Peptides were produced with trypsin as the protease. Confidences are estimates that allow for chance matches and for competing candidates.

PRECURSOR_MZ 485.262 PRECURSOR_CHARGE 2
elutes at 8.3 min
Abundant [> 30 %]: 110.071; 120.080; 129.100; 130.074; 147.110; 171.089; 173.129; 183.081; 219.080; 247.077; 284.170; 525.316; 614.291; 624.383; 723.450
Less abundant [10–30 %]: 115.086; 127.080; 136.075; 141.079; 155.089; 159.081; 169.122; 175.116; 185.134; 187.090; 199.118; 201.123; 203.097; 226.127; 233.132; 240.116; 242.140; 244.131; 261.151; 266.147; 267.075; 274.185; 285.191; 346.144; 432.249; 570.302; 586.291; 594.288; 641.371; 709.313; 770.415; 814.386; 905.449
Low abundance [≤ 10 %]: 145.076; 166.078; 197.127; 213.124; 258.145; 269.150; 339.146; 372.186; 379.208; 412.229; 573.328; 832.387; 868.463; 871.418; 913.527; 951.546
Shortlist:
- DMVVLQHK (99%)
Elemental formula: C42H72N12O12S | Calculated mass: 968.5113 Da | Bonds covered: 5 of 7 | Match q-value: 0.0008 | Precursor neutral mass: 968.509 Da
Peak annotations:
- 110.071: Imm-H
- 219.080: a2
- 247.077: b2
- 284.170: y2
- 346.144: b3
- 379.208: int LQH
- 412.229: y3
- 525.316: y4
- 624.383: y5
- 723.450: y6